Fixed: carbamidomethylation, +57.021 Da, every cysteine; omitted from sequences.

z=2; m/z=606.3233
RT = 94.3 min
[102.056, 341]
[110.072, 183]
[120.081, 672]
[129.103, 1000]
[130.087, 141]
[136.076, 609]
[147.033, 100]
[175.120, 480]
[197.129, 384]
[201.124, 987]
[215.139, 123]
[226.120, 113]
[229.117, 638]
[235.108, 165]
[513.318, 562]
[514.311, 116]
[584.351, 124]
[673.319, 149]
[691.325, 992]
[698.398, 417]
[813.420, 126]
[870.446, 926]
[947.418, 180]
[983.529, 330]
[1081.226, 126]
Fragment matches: {"175.120": "y1", "513.318": "y4", "584.351": "y5", "698.398": "y6", "813.420": "y7", "870.446": "y8", "983.529": "y9", "229.117": "b2", "201.124": "a2", "226.120": "int. PQ"}
Putative peptide: DILGDNAPQLR 99%
Molecular formula: C51H86N16O18
Error: +1.2 ppm
Share of listed intensity explained: 47%
Bonds covered: 7 of 10
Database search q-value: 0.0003
Order not shown by the fragments: D1-I2, P8-L10

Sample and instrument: Proteolytic enzyme: trypsin. For these measurements the instrument was Q Exactive.